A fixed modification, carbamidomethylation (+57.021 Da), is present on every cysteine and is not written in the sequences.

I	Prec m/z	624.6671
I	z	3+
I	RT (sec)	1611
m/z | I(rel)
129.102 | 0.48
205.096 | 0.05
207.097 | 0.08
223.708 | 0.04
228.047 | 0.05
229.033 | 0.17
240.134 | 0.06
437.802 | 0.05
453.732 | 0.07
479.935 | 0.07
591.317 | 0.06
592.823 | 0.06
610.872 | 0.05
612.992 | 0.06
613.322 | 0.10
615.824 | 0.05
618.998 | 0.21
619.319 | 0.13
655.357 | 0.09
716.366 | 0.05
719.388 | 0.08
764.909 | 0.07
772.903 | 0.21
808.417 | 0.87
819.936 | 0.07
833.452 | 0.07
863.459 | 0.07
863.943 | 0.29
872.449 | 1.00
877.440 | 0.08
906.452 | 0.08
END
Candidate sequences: {"KQAILAAQRRGEDVETS": "90%"}
Modified residues: none
Chemical formula: C77H134N26O28
Calculated monoisotopic mass: 1870.9861 Da
Precursor error: -3.5 ppm
Share of listed intensity explained: 60%
Backbone bonds with an ion: 6 of 16
Protein match: Endothelial differentiation-related factor 1 (EDF1, O60869)
Protein positions: 25-41
Observed mass: 1870.979 Da
Assignments: 872.449 -> y16 2+; 808.417 -> y15 2+; 863.943 -> y16-NH3 2+; 772.903 -> y14 2+; 618.998 -> precursor-NH3 3+; 719.388 -> b13 2+; 207.097 -> y2; 833.452 -> b15 2+; 240.134 -> b2-NH3; 716.366 -> y13 2+

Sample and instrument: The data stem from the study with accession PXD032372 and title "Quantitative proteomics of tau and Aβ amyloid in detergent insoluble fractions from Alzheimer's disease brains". Organism of origin: Homo sapiens. Conditions of this sample: material: frontal cortex; clinical group: Alzheimer's disease. Cleavage enzyme: Lys-N. Note that the data were acquired on Orbitrap Eclipse with HCD fragmentation.